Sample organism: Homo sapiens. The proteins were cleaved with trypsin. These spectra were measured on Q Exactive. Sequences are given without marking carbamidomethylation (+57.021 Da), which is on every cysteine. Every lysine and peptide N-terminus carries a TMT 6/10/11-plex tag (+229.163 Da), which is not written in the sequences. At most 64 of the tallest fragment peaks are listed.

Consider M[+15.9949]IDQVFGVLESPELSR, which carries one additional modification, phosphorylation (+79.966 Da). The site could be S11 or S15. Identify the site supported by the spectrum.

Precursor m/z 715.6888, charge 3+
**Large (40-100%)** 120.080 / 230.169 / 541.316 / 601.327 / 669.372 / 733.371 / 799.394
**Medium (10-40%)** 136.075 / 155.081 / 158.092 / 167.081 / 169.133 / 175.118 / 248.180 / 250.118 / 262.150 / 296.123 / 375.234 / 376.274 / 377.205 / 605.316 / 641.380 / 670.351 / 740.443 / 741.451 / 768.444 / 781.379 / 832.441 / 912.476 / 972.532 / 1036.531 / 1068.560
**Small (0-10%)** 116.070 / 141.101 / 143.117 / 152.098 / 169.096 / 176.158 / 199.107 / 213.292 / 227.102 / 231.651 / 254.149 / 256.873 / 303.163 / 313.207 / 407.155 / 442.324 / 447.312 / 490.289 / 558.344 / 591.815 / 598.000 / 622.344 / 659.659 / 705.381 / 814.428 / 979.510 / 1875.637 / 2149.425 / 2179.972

The modified site is S11, giving M[+15.9949]IDQVFGVLES[+79.9663]PELSR. y2 at 262.150, y3 at 375.234 and y5 at 601.327: consistent with S11, not with S15.

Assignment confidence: high, 99%
Annotation: y1 (175.118); y2 (262.150); y3 (375.234); y5 (601.327); b1 (377.205); b2 (490.289); b3 (605.316); b4 (733.371); b5 (832.441); b6 (979.510); b7 (1036.531); y1-NH3 (158.092); y6-H3PO4 (670.351); y7-H3PO4 (799.394); y8-H3PO4 (912.476); y10-H3PO4 (1068.560); b3-CH4SO (541.316); b4-CH4SO (669.372); b5-CH4SO (768.444); b5-H2O (814.428); b7-CH4SO (972.532); a4 (705.381); int. PE-CO (199.107); int. PE (227.102); F immonium (120.080); cleaved tag (230.169)